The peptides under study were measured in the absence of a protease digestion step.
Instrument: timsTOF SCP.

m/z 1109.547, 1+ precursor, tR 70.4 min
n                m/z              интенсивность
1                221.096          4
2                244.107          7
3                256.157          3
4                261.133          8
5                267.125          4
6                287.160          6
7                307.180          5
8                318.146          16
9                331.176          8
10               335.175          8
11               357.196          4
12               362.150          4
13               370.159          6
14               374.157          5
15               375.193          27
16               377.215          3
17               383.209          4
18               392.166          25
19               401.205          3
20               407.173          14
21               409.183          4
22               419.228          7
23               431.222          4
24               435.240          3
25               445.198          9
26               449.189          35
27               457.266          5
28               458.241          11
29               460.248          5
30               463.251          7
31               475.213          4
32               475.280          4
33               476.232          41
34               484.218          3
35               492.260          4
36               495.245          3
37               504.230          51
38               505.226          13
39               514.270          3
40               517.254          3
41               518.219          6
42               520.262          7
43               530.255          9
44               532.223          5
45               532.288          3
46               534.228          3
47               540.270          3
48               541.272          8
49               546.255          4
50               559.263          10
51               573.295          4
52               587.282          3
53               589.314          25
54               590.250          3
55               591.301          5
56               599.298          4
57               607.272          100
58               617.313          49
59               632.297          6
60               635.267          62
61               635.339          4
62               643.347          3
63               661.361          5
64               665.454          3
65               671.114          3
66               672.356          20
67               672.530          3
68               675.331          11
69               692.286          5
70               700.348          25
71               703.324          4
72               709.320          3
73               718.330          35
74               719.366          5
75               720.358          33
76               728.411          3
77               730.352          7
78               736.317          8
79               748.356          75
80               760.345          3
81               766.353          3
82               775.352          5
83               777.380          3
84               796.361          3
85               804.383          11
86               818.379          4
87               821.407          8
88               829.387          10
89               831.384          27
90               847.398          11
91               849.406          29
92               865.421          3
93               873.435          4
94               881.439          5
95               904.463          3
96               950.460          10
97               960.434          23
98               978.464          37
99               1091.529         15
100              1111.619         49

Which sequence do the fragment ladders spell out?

The precursor has m/z 1109.547 and charge 1+, which gives a neutral mass of 1108.540 Da.

In the y series, reading runs from the C-terminus and begins at water plus a proton (19.018):
y 475.280: +456.262 = a gap that this step does not resolve
y 661.361: +186.081 = W
y 881.439: +220.078 = maybe G + Y; order not shown
What remains between the final y ion and the whole peptide (MH+)? 228.11 = maybe D + L/I, or E + V, or M + P; order not shown

b-ion series, N-terminus onward, starting at 1.007 (a proton):
b 392.166: +391.159 = a gap that this step does not resolve
b 449.189: +57.023 = G
b 635.267: +186.078 = W
b 748.356: +113.089 = L/I
b 849.406: +101.050 = T
b 978.464: +129.058 = E
What is left from the last b ion to MH+ less water: 113.07 = L/I

Across the two ladders, b 392.166 to the complement of y 881.439: 163.05 = Y

From these steps alone: [gap 228.11]YGWLTEL. Mass does not tell L from I, so L stands for either.

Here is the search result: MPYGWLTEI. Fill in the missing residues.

The gap of 228.11 is MP, calculated 228.093.
Whole peptide: calculated 1108.526 Da, measured 1108.540.

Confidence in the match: 99%
Annotated peaks: 318.15 -> internal-PYG, 357.20 -> internal-GWL, 392.17 -> b3, 407.17 -> internal-YGW, 449.19 -> b4, 457.27 -> y4-H2O, 458.24 -> internal-GWLT, 475.28 -> y4, 504.23 -> internal-PYGW, 505.23 -> internal-PYGW isotope, 520.26 -> internal-YGWL, 607.27 -> a5, 617.31 -> internal-PYGWL, 635.27 -> b5, 643.35 -> y5-H2O, 661.36 -> y5, 720.36 -> a6, 730.35 -> b6-H2O, 748.36 -> b6, 821.41 -> a7, 831.38 -> b7-H2O, 849.41 -> b7, 881.44 -> y7, 950.46 -> a8, 960.43 -> b8-H2O, 978.46 -> b8, 1091.53 -> prec-H2O